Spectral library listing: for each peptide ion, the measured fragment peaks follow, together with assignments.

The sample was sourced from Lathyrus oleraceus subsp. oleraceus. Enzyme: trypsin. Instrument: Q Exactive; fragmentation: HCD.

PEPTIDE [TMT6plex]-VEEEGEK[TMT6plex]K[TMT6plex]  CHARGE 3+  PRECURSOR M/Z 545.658
(110.072,25)|(112.087,4)|(155.126,3)|
(156.123,4)|(157.133,3)|(158.092,3)|
(158.136,3)|(159.133,3)|(173.150,8)|
(175.119,15)|(175.156,5)|(176.160,7)|
(186.153,6)|(188.159,8)|(221.103,4)|
(230.170,100) whole tag|(241.082,3)|(247.197,4)|
(249.098,4)|(269.088,3)|(273.212,2)|
(301.244,21) a1+|(329.238,21) b1+|(345.197,5)|
(359.212,4)|(367.271,4) y2++|(376.275,16) y1+|
(387.129,4)|(434.218,4)|(442.323,6)|
(458.281,10) b2+|(460.303,6) y4++|(474.240,3)|
(559.328,4) a3+|(576.407,2)|(578.418,3)|
(579.414,3)|(587.322,8) b3+|(589.346,5) y6++|
(616.350,3)|(639.352,6)|(653.866,7) y7++|
(657.305,3)|(703.398,3)|(716.366,7) b4+|
(730.407,5)|(731.912,4)|(738.919,12)|
(739.419,17)|(740.924,19)|(761.470,3)|
(762.469,4)|(764.481,4)|(773.391,3) b5+|
(874.436,3) a6+|(891.515,3)|(902.432,6) b6+|
(919.461,3)|(1151.605,3)|(1307.708,3)|
(1318.705,8)|(1320.703,8)|(1324.723,7)|
(1326.723,7)
Chance of being right: 0.99

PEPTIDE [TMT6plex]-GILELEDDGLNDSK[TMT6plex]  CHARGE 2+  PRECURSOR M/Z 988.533
(110.071,10)|(112.039,4)|(120.081,7)|
(136.076,7)|(158.092,5)|(173.150,5)|
(175.119,16)|(175.156,5)|(176.160,6)|
(181.098,6)|(186.153,9)|(188.160,8)|
(188.290,4)|(197.129,6)|(199.071,10)|
(209.092,6)|(217.082,28)|(226.082,11)|
(229.119,5)|(230.170,100) whole tag|(240.987,4)|
(243.134,7) internal LE|(246.156,8)|(248.181,5)|
(259.197,11) a1+|(262.151,9)|(271.138,4)|
(273.202,4)|(287.191,60) b1+|(291.449,4)|
(296.124,5)|(332.740,5)|(350.133,5)|
(356.197,5)|(357.108,4)|(372.281,58) a2+|
(376.275,23) y1+|(383.216,8)|(400.275,66) b2+|
(425.165,5)|(443.302,5)|(461.149,5)|
(463.307,68) y2+|(485.365,11) a3+|(513.359,35) b3+|
(578.335,8) y3+|(588.274,7)|(614.407,15) a4+|
(642.403,61) b4+|(645.969,5)|(673.994,5)|
(692.377,7) y4+|(731.764,6)|(732.035,7)|
(755.487,10) b5+|(862.476,23) y6+|(884.530,7) b6+|
(977.510,10) y7+|(999.557,13) b7+|(1114.585,11) b8+|
(1176.846,9)|(1547.819,7)|(1660.005,6)|
(1789.626,6)
Chance of being right: 0.99

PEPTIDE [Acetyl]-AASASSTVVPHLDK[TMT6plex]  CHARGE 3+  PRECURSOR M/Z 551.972
(110.071,44) imm. H|(113.071,8)|(114.055,34) b1+|
(120.081,14)|(136.076,7)|(141.066,27) internal AS-H2O|
(159.076,22) internal AS|(162.102,7)|(166.061,24)|
(167.081,5) b2-H2O+|(171.076,10) internal ST-H2O|(173.128,13) internal TV-CO|
(173.150,7)|(175.119,11)|(185.092,57) b2+|
(189.087,6) internal ST|(195.076,5)|(201.123,17) internal TV|
(207.124,16) internal PH-CO|(212.103,15)|(223.155,14) internal HL-CO|
(226.118,8)|(228.098,10)|(230.170,84) whole tag|
(235.119,85) internal PH|(240.098,22)|(244.093,5)|
(244.129,14) a3+|(248.181,5)|(251.150,10) internal HL|
(254.113,98) b3-H2O+|(258.108,40) internal SST-H2O|(270.144,19)|
(272.124,21) b3+|(276.118,8) internal SST|(297.155,9)|
(311.135,6)|(311.171,8)|(325.150,27) b4-H2O+|
(329.145,9)|(329.182,5)|(330.270,5)|
(334.186,6) internal VPH|(339.165,5)|(343.161,5) b4+|
(343.253,5)|(348.203,6) internal PHL|(357.176,18)|
(359.212,7)|(371.226,55) y4++|(376.219,7)|
(376.275,100) y1+|(380.157,5)|(419.753,36) y5++|
(463.230,10) internal PHLD|(487.308,5)|(491.302,70) y2+|
(505.317,6)|(534.276,8)|(604.386,92) y3+|
(741.446,25) y4+|(838.497,73) y5+|(1429.107,5)|
(1694.608,6)
Chance of being right: 0.99

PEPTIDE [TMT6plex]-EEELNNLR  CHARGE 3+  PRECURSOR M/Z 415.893
(112.087,6) imm. R-NH3|(113.071,2)|(114.103,3)|
(115.087,4)|(116.071,6)|(152.107,2)|
(155.118,2)|(156.113,7)|(157.108,2) y1-H2O+|
(158.092,17) y1-NH3+|(166.086,3)|(173.150,5)|
(175.119,60) y1+|(183.113,5)|(184.072,7)|
(186.153,3)|(195.040,4)|(197.128,7)|
(200.139,10) internal LN-CO|(212.066,12)|(212.623,6)|
(228.134,7) internal LN|(229.093,18) internal NN|(230.170,44) whole tag|
(238.119,3)|(241.082,3)|(241.621,2)|
(253.166,4)|(271.176,12) y2-NH3+|(280.129,7)|
(281.161,3)|(288.203,25) y2+|(308.124,3)|
(308.160,5)|(313.207,9)|(325.150,6)|
(331.218,34) a1+|(341.202,6)|(342.176,4) internal LNN|
(359.212,67) b1+|(367.208,2)|(368.193,9)|
(385.219,12) y3-NH3+|(402.246,27) y3+|(424.239,6)|
(460.260,49) a2+|(465.209,4)|(469.261,3)|
(470.244,11) b2-H2O+|(482.235,9)|(488.255,100) b2+|
(499.262,22) y4-NH3+|(516.289,55) y4+|(527.257,7)|
(571.293,6)|(589.303,47) a3+|(599.286,8) b3-H2O+|
(612.346,3) y5-NH3+|(617.298,60) b3+|(629.373,6) y5+|
(666.366,3)|(684.377,4)|(702.387,2) a4+|
(730.378,3) b4+
Chance of being right: 0.99

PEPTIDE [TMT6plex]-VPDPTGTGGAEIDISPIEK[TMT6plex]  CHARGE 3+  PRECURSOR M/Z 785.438
(141.066,5) internal TG-H2O|(157.097,6) internal SP-CO|(159.076,5) internal TG|
(176.160,4)|(183.149,21) internal PI-CO|(185.092,6) internal SP|
(186.087,5) internal GGA|(188.160,3)|(197.128,7)|
(198.087,4) internal GTG-H2O|(201.087,12) internal AE|(201.123,13) internal IS|
(211.144,8) internal PI|(213.087,4) internal PD|(215.139,5)|
(216.098,6) internal GTG|(225.123,6)|(229.118,6) internal ID|
(230.170,68) whole tag|(258.108,5) internal GAE|(273.119,5) internal GTGG|
(301.243,23) a1+|(315.130,4) internal GGAE|(316.150,4) internal DIS|
(329.238,56) b1+|(339.165,4)|(340.150,5)|
(347.210,5)|(358.231,9) y4++|(361.207,8)|
(370.212,3)|(376.275,50) y1+|(389.718,12)|
(426.245,4)|(431.236,7)|(440.242,7)|
(455.188,3)|(459.748,3)|(468.753,16)|
(471.219,4) internal PTGTGG|(475.252,3)|(487.308,8) y2-H2O+|
(488.258,3)|(497.264,14)|(505.318,60) y2+|
(506.269,5)|(532.783,6)|(541.318,100) b3+|
(618.401,19) y3+|(638.370,4) b4+|(715.455,67) y4+|
(721.408,7) b5-H2O+|(739.418,20) b5+|(796.440,12) b6+|
(802.487,37) y5+|(897.487,6) b7+|(915.571,6) y6+|
(954.510,5) b8+|(1011.529,8) b9+|(1030.599,8) y7+|
(1054.574,4) a10+|(1082.569,6) b10+|(1211.613,10) b11+|
(1439.724,4) b13+
Chance of being right: 0.99

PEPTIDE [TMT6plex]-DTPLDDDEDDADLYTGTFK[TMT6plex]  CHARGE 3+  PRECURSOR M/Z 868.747
(120.081,16) imm. F|(136.076,54) imm. Y|(159.076,17) internal TG|
(173.149,6)|(183.149,7)|(185.056,13)|
(187.071,10) internal DA|(192.102,8)|(199.071,7)|
(201.123,10)|(203.066,15) internal DD-CO|(217.082,8) internal DE-CO|
(227.066,11) internal DE-H2O|(230.170,88) whole tag|(231.061,42) internal DD|
(237.123,10) internal YT-CO|(245.076,24) internal DE|(248.181,6)|
(249.160,6)|(258.155,24)|(265.118,10) internal YT|
(272.152,14)|(302.098,16) internal DDA|(326.170,13) internal PLD|
(342.093,18) internal DDE-H2O|(345.197,53) b1+|(346.088,18) internal DDD|
(360.103,19) internal DDE|(376.275,91) y1+|(386.208,6)|
(402.219,10)|(402.255,6)|(417.125,11) internal DDAD|
(418.249,24) a2+|(428.234,7) b2-H2O+|(439.109,6)|
(446.245,100) b2+|(457.121,13)|(475.132,15) internal DDDE|
(499.272,13)|(523.344,63) y2+|(556.225,8) internal PLDDD|
(572.148,7)|(590.157,7)|(614.371,7)|
(624.392,24) y3+|(628.386,24) a4+|(640.825,9)|
(656.381,88) b4+|(663.403,12) y4-H2O+|(681.413,74) y4+|
(717.864,10)|(764.453,15) y5-H2O+|(771.409,70) b5+|
(782.461,60) y5+|(886.436,46) b6+|(927.515,8) y6-H2O+|
(945.525,22) y6+|(983.450,8) b7-H2O+|(1001.462,48) b7+|
(1130.505,14) b8+|(1245.537,11) b9+|(1360.562,7) b10+|
(1546.627,13) b12+
Chance of being right: 0.99